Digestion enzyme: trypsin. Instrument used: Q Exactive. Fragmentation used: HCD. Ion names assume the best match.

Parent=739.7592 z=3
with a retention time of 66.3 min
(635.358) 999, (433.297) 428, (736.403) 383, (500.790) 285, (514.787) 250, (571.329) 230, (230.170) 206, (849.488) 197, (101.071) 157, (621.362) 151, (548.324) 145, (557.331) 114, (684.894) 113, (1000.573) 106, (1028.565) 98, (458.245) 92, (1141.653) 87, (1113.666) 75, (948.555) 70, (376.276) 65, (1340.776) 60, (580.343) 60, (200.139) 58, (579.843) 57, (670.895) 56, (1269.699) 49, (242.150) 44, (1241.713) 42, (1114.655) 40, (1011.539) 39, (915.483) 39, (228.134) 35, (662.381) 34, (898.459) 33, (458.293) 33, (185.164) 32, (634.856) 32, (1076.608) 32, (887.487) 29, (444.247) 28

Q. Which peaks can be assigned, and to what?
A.
101.071: imm(Q)
200.139: internal-QV-CO
228.134: internal-QV
230.170: cleaved tag
242.150: b2-NH3++
376.276: y1
433.297: y2
458.245: b7++
514.787: b8++
548.324: y3
571.329: b9++
580.343: b3-NH3
635.358: y4
684.894: b11++
736.403: y5
849.488: y6
887.487: a7
898.459: b7-NH3
915.483: b7
948.555: y7
1000.573: a8
1011.539: b8-NH3
1028.565: b8
1076.608: y8
1141.653: b9
1241.713: a10
1269.699: b10

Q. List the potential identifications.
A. [TMT6plex]-NRPSSGSLIQVITSDGK[TMT6plex]
Confidence in the match: confident, 99%
Runners-up: nothing close